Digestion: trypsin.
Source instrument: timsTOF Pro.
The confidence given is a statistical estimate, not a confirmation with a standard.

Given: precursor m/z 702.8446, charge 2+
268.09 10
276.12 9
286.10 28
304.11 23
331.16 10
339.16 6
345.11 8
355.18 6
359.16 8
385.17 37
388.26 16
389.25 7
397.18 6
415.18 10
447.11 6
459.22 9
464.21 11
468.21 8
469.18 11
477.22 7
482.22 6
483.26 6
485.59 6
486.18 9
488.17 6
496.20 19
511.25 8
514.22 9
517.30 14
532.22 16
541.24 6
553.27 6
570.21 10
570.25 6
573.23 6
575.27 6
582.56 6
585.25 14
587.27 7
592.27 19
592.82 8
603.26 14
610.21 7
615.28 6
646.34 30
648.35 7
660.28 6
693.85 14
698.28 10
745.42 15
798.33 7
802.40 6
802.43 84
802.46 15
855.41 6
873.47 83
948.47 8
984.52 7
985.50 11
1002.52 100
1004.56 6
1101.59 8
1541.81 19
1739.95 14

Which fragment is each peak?
- y9, 1002.52
- y7, 802.43
- y8, 873.47
- b4-H2O, 385.17
- y5, 646.34
- b3-H2O, 286.10
- b3, 304.11
- b5, 532.22
- y3, 388.26
- y6, 745.42
- b6, 603.26
- y4, 517.30
- b6-H2O, 585.25
- parent-H2O²⁺, 693.85
- y9-NH3, 985.50
- b5-H2O, 514.22
- a3, 276.12
- y10, 1101.59
- y11-H2O²⁺, 592.82
- y9-H2O, 984.52
- a6, 575.27
- b7, 660.28

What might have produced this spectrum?
SDTVEAGVEEIQK
Match confidence: 99%

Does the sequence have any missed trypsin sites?
No site was missed.

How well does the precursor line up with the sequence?
We calculate m/z 702.8463, so the error is -2.4 ppm.

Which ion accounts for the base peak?
What appears at m/z 1002.52 is y9, namely the last 9 residues (EAGVEEIQK), charge 1+.

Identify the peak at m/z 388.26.
m/z 388.26 is labelled y3, which refers to the last 3 residues (IQK), charge 1+.